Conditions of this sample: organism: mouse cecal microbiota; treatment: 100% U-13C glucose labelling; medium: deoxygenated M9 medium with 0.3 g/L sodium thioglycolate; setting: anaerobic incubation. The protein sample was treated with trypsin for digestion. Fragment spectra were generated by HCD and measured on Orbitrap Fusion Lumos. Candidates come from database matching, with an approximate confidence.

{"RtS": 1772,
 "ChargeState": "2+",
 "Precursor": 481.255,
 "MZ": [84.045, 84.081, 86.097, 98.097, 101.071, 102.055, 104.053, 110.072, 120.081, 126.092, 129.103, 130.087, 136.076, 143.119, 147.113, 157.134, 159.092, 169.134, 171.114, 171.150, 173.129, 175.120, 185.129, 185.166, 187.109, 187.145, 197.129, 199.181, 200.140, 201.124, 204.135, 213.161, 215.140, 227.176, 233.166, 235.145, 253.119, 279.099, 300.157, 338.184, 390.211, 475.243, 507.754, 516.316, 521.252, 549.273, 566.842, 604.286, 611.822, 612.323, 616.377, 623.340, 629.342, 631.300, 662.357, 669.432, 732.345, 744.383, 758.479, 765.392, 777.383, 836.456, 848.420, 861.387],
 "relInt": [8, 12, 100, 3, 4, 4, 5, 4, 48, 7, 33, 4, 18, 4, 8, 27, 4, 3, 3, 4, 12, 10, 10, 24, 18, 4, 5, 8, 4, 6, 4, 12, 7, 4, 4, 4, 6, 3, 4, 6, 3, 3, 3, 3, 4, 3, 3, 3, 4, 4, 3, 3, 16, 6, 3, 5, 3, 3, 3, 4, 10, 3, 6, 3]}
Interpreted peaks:
ion	m/z
y1	147.113
y5	549.273
y6	662.357
y7	777.383
y8	848.420
b2	185.129
b3	300.157
y1-H2O	129.103
y1-NH3	130.087
a2	157.134
Imm-E-H2O	84.045
Imm-K-NH3	84.081
Imm-L/I	86.097
Imm-E	102.055
Imm-M	104.053
Match: LADLEAAMK
Probability correct: 99%
Modified residues: none
Formula: C41H72N10O14S
Monoisotopic mass: 960.4950 Da
Share of listed intensity explained: 43%
Bond coverage: 5 of 8
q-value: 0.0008
Measured neutral mass: 960.495 Da
Order not fixed by the main ion series: E5-M8